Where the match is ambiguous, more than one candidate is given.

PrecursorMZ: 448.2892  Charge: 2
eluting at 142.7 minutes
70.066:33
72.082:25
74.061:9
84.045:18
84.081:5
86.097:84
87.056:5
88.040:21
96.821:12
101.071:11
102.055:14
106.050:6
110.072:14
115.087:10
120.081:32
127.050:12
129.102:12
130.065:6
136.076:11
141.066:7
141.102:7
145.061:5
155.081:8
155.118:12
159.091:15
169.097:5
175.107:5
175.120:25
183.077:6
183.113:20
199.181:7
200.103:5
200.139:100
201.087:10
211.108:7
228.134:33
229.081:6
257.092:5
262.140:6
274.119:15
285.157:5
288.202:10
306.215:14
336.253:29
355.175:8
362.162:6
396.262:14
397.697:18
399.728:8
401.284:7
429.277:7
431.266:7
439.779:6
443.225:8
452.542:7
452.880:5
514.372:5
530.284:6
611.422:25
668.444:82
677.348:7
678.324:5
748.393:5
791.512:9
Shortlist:
- NLGPLLLR - 99%
Mods: none
Chemical formula: C41H74N12O10
Monoisotopic mass: 894.5651 Da
Backbone bonds with an ion: 6 of 7
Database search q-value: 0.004
Neutral mass: 894.564 Da
Residues whose order the peaks leave open: N1-L2
Annotated peaks: a2 200.139 | Imm-L/I 86.097 | y6 668.444 | Imm-P 70.066 | b2 228.134 | y5 611.422 | y1 175.120 | y5^2 306.215 | y2 288.202 | int(GP) 155.081 | y3 401.284 | b2-NH3 211.108 | precursor-NH3^2 439.779 | b3 285.157 | a1 87.056 | y4 514.372

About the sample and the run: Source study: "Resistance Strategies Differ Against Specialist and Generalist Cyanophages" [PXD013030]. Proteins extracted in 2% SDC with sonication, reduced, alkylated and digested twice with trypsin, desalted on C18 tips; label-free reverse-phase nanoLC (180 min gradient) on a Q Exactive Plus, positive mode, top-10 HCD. Enzyme used for proteolysis: trypsin. Peptides were fragmented with HCD.